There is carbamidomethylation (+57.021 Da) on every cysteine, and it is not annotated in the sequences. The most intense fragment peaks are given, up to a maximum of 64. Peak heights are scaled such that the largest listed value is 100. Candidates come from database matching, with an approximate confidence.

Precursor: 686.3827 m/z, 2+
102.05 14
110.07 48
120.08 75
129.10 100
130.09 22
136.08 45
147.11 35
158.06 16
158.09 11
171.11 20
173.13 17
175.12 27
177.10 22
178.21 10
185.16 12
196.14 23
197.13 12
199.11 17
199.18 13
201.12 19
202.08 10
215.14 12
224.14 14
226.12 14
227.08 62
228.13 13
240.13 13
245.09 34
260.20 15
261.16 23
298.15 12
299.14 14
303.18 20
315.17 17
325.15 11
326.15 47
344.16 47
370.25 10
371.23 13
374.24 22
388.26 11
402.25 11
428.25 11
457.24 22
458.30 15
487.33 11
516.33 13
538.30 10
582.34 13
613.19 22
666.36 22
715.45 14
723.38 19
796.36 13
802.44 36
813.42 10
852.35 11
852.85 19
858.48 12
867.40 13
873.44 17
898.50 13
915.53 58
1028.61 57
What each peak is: {"y1": 147.11, "y2": 261.16, "y3": 374.24, "y4": 487.33, "y7": 802.44, "y8": 915.53, "y9": 1028.61, "y1-H2O": 129.10, "y1-NH3": 130.09, "y8-NH3": 898.50, "NSI internal": 315.17, "NSIL internal": 428.25}
Call: [Acetyl]-N[Deamidated]SVILNNSILNK
Match confidence: high, 90%
PTMs: acetylation on the N-terminus and deamidation on N1
Chemical formula: C59H102N16O21
Calculated mass: 1370.7405 Da
Precursor error: +7.5 ppm
Matched intensity: 28%

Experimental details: Species of origin: Borreliella burgdorferi. Experimental condition: run type: fraction series; strain: B31-5A4; extract: total proteome, high pH reversed-phase fractionation; fraction: fraction 8.